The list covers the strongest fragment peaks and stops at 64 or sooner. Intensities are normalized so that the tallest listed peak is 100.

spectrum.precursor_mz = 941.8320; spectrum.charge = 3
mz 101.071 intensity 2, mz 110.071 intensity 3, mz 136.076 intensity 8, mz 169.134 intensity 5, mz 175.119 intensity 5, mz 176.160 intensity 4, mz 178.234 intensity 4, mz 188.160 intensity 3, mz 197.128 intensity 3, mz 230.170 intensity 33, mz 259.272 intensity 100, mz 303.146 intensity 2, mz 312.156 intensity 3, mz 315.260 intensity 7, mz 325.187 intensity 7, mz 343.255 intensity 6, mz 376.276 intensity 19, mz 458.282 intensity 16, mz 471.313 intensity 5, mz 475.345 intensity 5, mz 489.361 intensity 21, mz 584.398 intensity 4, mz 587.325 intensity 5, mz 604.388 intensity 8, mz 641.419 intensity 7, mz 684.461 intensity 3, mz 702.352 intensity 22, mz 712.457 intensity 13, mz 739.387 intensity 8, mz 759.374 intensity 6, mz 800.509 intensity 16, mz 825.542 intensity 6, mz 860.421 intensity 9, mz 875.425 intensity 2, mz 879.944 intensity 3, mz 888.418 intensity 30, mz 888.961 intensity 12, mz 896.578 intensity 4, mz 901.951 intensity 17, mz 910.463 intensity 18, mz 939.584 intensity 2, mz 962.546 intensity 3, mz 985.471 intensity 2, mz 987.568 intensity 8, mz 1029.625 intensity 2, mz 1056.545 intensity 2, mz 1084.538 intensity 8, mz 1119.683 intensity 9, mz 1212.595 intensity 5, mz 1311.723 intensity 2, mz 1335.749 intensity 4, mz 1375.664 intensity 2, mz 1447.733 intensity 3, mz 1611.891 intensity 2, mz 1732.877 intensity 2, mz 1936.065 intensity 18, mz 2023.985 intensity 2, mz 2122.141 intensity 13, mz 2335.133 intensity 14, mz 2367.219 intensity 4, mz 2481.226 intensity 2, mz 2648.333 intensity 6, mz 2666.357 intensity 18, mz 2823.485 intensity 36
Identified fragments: 101.071: immonium Q, 136.076: immonium Y, 230.170: tag ion, 312.156: internal-PVD, 315.260: a1, 325.187: internal-PVQ, 343.255: b1, 376.276: y1, 458.282: b2, 489.361: y2, 587.325: b3, 604.388: y3, 702.352: b4, 759.374: b5, 800.509: y5, 860.421: a6, 888.418: b6, 939.584: y6-17, 985.471: b7, 1056.545: a8, 1084.538: b8, 1119.683: y7, 1212.595: b9, 1335.749: y9, 1375.664: b10, 1611.891: y11, 1936.065: y14, 2023.985: b15, 2122.141: y16, 2335.133: b18, 2481.226: y19, 2823.485: precursor
Suggested sequence: (+229.16)-LDEN(+0.98)GEPVQYISEYRPVDIK(+229.16) - 0.99
Modifications: a TMT 6/10/11-plex tag on the N-terminus, deamidation on N4 and a TMT 6/10/11-plex tag on K20
Elemental formula: C121[13C]8H201N27[15N]2O41
Calculated mass: 2822.4744 Da
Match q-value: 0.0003
Protein's organism: Bacillus subtilis
Order taken from the database: S12-E13, Y14-R15, P16-V17

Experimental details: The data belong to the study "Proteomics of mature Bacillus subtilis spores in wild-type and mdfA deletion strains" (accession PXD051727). Organism: Bacillus subtilis PY79. Experimental condition: strain: PY79; material: mature spores; extract: high pH reversed-phase peptide fraction; fraction: 2. Digestion enzyme: trypsin. The peptides were measured on Orbitrap Fusion.